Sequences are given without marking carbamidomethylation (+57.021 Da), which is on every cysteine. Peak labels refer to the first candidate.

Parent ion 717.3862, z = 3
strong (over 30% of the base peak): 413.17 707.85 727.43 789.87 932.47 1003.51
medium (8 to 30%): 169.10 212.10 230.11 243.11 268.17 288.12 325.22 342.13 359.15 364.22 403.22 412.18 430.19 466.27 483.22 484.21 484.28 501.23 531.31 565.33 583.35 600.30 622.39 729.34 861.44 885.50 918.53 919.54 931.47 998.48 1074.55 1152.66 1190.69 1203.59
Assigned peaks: y4 (403.22); y5 +K (531.31); y7 +PV (727.43); y7²⁺ (364.22); y9 +SA (885.50); y12 +PAV (1152.66); b3 +TDA (288.12); b4 +A (359.15); b5 +A (430.19); b6 +A (501.23); b7 +V (600.30); b8 +E (729.34); b11 +PTA (998.48); y10-NH3²⁺ (484.28); b5-H2O (412.18); b6-H2O (483.22); internal PAV (268.17); internal PVK (325.22); internal PVKPTV (622.39)
Suggested sequence: TDAAAAVEPTAPAVSAPVKPTVS (confidence 99%)
Molecular formula: C94H156N24O33
Backbone bonds with an ion: 11 of 22
Measured neutral mass: 2149.137 Da
Specificity: one end was not made by the enzyme
Order not fixed by the main ion series: T1-A3, P9-A11, P12-V14, S15-A16, P17-V18, P20-S23

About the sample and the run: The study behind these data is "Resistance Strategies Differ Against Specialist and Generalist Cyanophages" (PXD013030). Recorded for this sample: organism: Synechococcus; treatment: cyanophage infection. Proteins were proteolysed with trypsin. Instrument used: Q Exactive. Fragmentation used: HCD.